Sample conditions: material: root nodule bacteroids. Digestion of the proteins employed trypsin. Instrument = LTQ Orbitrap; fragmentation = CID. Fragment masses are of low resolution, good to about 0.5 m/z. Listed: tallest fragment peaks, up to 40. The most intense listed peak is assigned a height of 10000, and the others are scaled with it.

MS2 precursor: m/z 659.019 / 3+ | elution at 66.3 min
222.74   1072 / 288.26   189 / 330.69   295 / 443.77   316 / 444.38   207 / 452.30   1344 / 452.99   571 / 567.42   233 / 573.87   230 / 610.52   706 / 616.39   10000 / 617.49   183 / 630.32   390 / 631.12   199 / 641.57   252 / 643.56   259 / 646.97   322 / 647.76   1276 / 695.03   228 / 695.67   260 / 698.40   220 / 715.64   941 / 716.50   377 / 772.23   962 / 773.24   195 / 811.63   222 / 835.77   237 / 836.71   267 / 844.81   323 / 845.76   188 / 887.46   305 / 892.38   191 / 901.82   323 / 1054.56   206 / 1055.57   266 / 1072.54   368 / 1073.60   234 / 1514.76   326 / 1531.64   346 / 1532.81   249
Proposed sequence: EFRIGILGGENETDRLR (very strong, 99%)
Elemental formula: C84H139N27O28
Cleavages seen: 9 of 16
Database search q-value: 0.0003
Observed mass: 1974.035 Da
Residues the ladder does not order: F2-I4, G5-I6, G9-E10, N11-E12, T13-D14, L16-R17
Matched peaks: 288.26 = y2, 444.38 = y3, 222.74 = y3²⁺, 330.69 = y5²⁺, 573.87 = y10²⁺, 630.32 = y11²⁺, 715.64 = y13²⁺, 616.39 = y16³⁺, 443.77 = b8²⁺, 1072.54 = b10, 1531.64 = b14, 698.40 = b6-H2O, 1054.56 = b10-H2O, 1055.57 = b10-NH3, 1514.76 = b14-NH3, 452.30 = y7²⁺ or y12-H2O³⁺, 772.23 = y14²⁺ or y6-NH3, 1073.60 = b10 13C, 1532.81 = b14 13C